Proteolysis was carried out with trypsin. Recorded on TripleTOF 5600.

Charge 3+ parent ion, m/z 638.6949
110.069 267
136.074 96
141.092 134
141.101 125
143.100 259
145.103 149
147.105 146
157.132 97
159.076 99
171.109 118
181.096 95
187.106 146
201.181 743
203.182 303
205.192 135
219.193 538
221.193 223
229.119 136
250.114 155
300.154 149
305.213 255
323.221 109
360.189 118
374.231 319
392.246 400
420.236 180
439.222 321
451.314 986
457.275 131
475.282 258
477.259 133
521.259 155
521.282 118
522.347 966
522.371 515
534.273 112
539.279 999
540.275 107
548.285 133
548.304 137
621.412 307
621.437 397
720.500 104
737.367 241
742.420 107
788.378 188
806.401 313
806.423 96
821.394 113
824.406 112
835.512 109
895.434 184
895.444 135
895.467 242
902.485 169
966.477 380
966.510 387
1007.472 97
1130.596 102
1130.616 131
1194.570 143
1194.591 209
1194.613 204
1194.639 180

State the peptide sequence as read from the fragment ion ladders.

A precursor at m/z 638.6949 with charge 3+ means a neutral mass of 1913.063 Da.

Stepping through the y ions from the C-terminus, beginning from water plus a proton (19.018):
y1 451.314: +432.296 = K(+304.21)
y2 522.347: +71.033 = A
y3 621.412: +99.065 = V
y4 720.500: +99.088 = V
y5 835.512: +115.012 = D
Delta (MH+ - last y): 1078.56 = a gap, left open

b ions: N-terminus first, starting mass one proton (1.007):
b1 392.246: +391.239 = S with the terminal +304.21
b2 539.279: +147.033 = M(+15.99)
b4 737.367: +198.088 = perhaps P + T (order unknown)
b5 824.406: +87.039 = S
b6 895.444: +71.038 = A
b7 966.477: +71.033 = A
b9 1194.591: +228.114 = perhaps D + L/I, or E + V (order unknown)

b 966.477 plus y 835.512 differs from the neutral mass plus two protons by 113.09 = L/I

These steps get as far as [iTRAQ8plex]-SM[Oxidation]{198.088}SAALDVVAK[iTRAQ8plex], leaving the gaps open. L = Leu or Ile.

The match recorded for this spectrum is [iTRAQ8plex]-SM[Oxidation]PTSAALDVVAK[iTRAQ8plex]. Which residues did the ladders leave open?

198.088 Da is PT, whose residues add up to 198.100.
Peptide mass: 1913.075 Da (calculated).

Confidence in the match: near certain
Ion assignments:
539.279: b2
451.314: y1
522.347: y2
392.246: b1
966.477: b7
806.401: b5-H2O
621.412: y3
475.282: b2-CH4SO
305.213: tag ion
737.367: b4
1194.591: b9
902.485: b7-CH4SO
521.259: b2-H2O
300.154: int ALD
895.444: b6
824.406: b5
835.512: y5
720.500: y4
1130.596: b9-CH4SO